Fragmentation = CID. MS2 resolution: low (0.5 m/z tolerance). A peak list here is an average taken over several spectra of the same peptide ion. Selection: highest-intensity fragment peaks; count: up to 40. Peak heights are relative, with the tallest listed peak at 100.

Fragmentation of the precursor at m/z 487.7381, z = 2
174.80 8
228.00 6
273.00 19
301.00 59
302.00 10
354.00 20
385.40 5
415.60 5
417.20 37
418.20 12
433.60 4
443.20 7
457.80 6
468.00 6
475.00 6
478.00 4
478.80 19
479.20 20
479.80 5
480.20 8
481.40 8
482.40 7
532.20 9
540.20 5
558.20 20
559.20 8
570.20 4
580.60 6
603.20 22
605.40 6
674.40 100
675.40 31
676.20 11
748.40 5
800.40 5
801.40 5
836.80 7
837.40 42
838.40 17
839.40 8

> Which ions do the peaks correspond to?
y(3)+ +LER 417.20 | y(4)+ +D 532.20 | y(5)+ +A 603.20 | y(6)+ +A 674.40 | y(7)+ +Y 837.40 | b(2)+ +HY 301.00 | b(4)+ +AA 443.20 | b(5)+ +D 558.20 | b(7)+ +LE 800.40 | b(3)-H2O+ 354.00 | b(5)-H2O+ 540.20 | a(2)+ 273.00 | parent-H2O++ 478.80 | y(3)+ isotope 418.20 | b(5)+ isotope 559.20 | y(6)+ isotope 675.40 | y(7)+ isotope 838.40

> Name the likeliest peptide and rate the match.
HYAADLER
Est. probability: 0.99

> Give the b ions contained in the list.
b2, b4, b5 and b7.

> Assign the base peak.
That's y(6)+ at m/z 674.40, in other words the last 6 residues (AADLER), charge 1+.

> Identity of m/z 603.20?
The ion y(5)+ accounts for m/z 603.20: the last 5 residues (ADLER), charge 1+.

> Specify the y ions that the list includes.
y3, y4, y5, y6 and y7.